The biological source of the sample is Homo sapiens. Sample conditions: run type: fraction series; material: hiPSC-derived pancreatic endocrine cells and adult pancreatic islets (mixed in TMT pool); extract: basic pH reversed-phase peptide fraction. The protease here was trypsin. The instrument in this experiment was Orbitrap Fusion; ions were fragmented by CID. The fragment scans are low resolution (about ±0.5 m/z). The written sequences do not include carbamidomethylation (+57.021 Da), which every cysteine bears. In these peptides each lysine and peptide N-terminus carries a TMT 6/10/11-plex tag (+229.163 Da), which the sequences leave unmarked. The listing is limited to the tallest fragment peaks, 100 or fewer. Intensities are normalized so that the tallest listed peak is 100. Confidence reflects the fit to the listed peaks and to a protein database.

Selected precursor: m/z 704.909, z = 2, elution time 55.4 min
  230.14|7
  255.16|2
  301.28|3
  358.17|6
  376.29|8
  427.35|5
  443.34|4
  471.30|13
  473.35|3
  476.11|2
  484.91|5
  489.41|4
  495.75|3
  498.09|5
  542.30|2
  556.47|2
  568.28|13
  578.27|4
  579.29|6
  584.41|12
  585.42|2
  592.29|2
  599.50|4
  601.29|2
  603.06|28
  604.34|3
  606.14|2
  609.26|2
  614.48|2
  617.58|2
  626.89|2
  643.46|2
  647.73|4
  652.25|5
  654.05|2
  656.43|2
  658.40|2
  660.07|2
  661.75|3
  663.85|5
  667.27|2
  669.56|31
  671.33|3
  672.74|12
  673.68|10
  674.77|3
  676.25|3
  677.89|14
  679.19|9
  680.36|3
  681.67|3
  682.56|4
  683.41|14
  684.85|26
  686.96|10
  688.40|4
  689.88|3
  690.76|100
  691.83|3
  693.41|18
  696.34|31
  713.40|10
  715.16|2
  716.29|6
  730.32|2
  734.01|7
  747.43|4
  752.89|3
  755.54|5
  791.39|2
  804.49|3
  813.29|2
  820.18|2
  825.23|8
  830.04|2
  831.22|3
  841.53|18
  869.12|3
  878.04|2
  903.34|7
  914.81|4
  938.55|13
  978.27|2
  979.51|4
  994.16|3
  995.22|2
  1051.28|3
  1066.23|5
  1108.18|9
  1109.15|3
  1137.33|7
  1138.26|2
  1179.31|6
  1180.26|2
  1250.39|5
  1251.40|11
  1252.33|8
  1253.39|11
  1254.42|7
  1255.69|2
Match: AGLLEQPGAAPR
Chance of being right: 99%
Alternative assignments: none in contention
Modifications: only the fixed ones
Elemental formula: C59[13C]4H106N17[15N]O18
Theoretical neutral mass: 1407.8037 Da
Bond coverage: 5 of 11
Protein's organism: Homo sapiens
Stretches of unproven order: P7-R12
Assignments: 255.16 [y2-NH3], 301.28 [b1], 358.17 [b2], 443.34 [a3], 471.30 [y5 or b3], 556.47 [a4], 568.28 [y6], 584.41 [b4], 585.42 [b4 isotope], 696.34 [y7], 713.40 [b5], 841.53 [b6], 938.55 [b7 or y9]